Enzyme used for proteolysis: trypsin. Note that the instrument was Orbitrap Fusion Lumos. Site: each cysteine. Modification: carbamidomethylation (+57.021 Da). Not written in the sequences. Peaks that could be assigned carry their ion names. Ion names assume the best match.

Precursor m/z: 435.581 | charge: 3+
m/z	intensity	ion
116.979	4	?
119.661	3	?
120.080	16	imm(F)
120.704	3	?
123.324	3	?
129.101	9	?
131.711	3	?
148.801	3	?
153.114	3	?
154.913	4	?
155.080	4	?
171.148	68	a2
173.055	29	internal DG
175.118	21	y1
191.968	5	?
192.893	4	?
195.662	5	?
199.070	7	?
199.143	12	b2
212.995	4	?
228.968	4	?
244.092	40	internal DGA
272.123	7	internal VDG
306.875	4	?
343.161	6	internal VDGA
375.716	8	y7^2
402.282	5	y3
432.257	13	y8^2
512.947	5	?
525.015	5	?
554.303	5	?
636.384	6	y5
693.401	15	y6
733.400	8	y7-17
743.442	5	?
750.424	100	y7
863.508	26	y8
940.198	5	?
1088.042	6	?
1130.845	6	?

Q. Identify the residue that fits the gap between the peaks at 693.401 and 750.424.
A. That is a gap of 57.023, so it matches glycine (G) (residue mass 57.021).

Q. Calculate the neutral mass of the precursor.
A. Take the m/z, subtract 1.00728, multiply what remains by 3, and you get 1303.721 Da.

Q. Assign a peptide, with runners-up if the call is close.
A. VVDGALGGSFVKR [0.99]

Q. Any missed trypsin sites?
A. Yes; the enzyme missed 1, after K12.

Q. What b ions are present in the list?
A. b2.

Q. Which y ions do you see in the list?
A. y1, y3, y5, y6, y7 and y8.